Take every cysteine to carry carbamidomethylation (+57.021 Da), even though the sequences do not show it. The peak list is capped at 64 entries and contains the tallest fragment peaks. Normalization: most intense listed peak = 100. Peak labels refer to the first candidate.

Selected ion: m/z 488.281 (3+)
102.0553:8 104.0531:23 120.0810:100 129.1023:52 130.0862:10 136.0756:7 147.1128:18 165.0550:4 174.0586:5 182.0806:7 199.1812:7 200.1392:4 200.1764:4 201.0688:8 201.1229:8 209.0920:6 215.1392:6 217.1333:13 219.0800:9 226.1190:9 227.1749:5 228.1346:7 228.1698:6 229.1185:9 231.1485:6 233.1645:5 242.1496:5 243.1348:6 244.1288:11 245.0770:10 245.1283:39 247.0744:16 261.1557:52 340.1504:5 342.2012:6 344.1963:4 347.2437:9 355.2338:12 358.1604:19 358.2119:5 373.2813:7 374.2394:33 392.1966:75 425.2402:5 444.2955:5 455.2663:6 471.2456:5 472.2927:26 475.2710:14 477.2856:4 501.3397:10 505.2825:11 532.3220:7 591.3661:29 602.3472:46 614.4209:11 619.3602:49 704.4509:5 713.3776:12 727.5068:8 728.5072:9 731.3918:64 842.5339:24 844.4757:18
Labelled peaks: 102.06 = E immonium | 120.08 = F immonium | 129.10 = y1-18 | 130.09 = y1-17 | 147.11 = y1 | 199.18 = LL-28 internal | 200.18 = a2 | 201.12 = DL-28 internal | 215.14 = IE-28 internal | 217.13 = PF-28 internal | 227.17 = LL internal | 228.13 = b4-17^2+ | 228.17 = b2 | 229.12 = DL internal | 243.13 = IE internal | 244.13 = y2-17 | 245.08 = ED internal | 245.13 = PF internal | 261.16 = y2 | 340.15 = IED-18 internal | 342.20 = DLL internal | 344.20 = VPF internal | 358.16 = IED internal | 358.21 = b6-17^2+ | 374.24 = y3 | 392.20 = PFF internal | 444.30 = a4 | 455.27 = b4-17 | 471.25 = IEDL internal | 472.29 = b4 | 505.28 = PFFI internal | 591.37 = a5 | 602.35 = y5 | 619.36 = b5 | 713.38 = y6-18 | 731.39 = y6 | 844.48 = y7
Possible peptides:
1. KVPFFIEDLLNK - 99%
Elemental formula: C71H111N15O18 | Matched intensity: 77% | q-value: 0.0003 | Order not shown by the fragments: K1-V2, P3-F4, D8-L9

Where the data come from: Species sampled: Nematostella vectensis. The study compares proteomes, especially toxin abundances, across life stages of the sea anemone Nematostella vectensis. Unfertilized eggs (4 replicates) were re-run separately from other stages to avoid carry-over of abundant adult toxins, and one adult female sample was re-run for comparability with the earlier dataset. Digested with trypsin. Instrument for these spectra: Q Exactive. Processing: isotope clusters collapsed and converted to charge 1; other peaks left as measured.